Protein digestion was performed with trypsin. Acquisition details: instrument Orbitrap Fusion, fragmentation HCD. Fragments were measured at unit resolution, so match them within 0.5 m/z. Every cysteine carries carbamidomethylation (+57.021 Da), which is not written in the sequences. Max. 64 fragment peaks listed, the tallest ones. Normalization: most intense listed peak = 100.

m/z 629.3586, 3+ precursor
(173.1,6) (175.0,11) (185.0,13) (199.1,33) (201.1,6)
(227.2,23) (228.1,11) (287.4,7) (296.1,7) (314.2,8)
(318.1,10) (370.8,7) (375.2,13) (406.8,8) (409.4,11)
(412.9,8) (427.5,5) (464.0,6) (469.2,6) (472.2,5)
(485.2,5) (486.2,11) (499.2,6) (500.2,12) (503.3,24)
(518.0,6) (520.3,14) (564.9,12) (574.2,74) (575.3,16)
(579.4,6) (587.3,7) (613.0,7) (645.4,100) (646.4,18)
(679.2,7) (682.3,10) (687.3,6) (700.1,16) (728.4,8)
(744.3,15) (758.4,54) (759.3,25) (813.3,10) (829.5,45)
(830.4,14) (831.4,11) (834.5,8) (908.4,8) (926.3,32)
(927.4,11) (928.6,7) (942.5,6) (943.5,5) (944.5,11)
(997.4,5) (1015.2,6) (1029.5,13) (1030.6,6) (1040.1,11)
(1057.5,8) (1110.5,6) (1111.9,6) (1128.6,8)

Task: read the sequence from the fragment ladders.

The precursor, m/z 629.3586 with charge state 3+, has neutral mass 1885.054 Da.

y ladder, starting at 19.018 for water plus a proton, read from the C-terminus:
y1 175.0: +156.0 = R
y3 375.2: +200.2 = a gap that may be A + E, or L/I + S, or T + V (this step gives no order)
y4 503.3: +128.1 = K/Q
y5 574.2: +70.9 = A
y6 645.4: +71.2 = A
y7 758.4: +113.0 = L/I
y8 829.5: +71.1 = A
y9 942.5: +113.0 = L/I
y10 1029.5: +87.0 = S
Taking the last y ion from MH+ leaves 856.6 = a gap that this step does not resolve

b ions: N-terminus first, starting mass one proton (1.007):
b2 227.2: +226.2 = a gap that may be E + P, or L/I + L/I (this step gives no order)
b3 314.2: +87.0 = S
b ion 744.3: +430.1 = a gap that this step does not resolve
b ion 944.5: +200.2 = a gap that may be A + E, or L/I + S, or T + V (this step gives no order)
b ion 1057.5: +113.0 = L/I
b ion 1128.6: +71.1 = A

Joining the ladders at b 744.3 and y 1029.5: 113.3 = L/I

What the steps support is (226.2 Da)S(430.1 Da)LSLALAA(K/Q)(200.2 Da)R; they leave the rest open. Read L as L or I.

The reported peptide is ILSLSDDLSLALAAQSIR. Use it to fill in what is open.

IL weighs 226.168, for the gap of 226.2.
LSDD weighs 430.170, for the gap of 430.1.
SI weighs 200.116, for the gap of 200.2.
Total: 1885.052 Da calculated, 1885.054 Da from the precursor.

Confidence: near certain, 99%
Marked peaks:
y1	175.0
a2	199.1
b2	227.2
b3-H2O	296.1
b3	314.2
y3	375.2
y4-H2O	485.2
y4-NH3	486.2
y4	503.3
b10-H2O 2+	520.3
b11 2+	564.9
y5	574.2
y5 isotope	575.3
y6	645.4
y6 isotope	646.4
y13 2+	687.3
b7	744.3
y7	758.4
y7 isotope	759.3
y8	829.5
y9	942.5
b9	944.5
y10	1029.5
y10 isotope	1030.6
b10	1057.5
b11	1128.6